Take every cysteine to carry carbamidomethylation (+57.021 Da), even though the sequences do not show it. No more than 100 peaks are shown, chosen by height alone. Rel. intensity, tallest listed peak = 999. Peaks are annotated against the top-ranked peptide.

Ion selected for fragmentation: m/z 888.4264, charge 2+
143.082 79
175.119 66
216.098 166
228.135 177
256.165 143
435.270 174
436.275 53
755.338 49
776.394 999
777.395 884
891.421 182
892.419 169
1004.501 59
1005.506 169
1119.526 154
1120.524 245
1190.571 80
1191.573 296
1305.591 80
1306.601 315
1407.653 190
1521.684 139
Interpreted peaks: b_2 (143.082); y_1 (175.119); int. NT (216.098); int. LN (228.135); b_3 (256.165); y_3 (435.270); y_3 iso1 (436.275); y_6 (776.394); y_6 iso1 (777.395); y_7 (891.421); y_7 iso1 (892.419); y_8 (1004.501); y_9 (1119.526); y_10 (1190.571); y_11 (1305.591)
Top hit: AALNTDADLDPEDLFR [almost certain]
Modifications: none; Molecular formula: C76H118N20O29; Calculated mass: 1774.8374 Da

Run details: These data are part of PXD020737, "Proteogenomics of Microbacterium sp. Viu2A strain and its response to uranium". The origin of the sample is Microbacterium sp. Digestion of the proteins employed trypsin. Run on Q Exactive HF.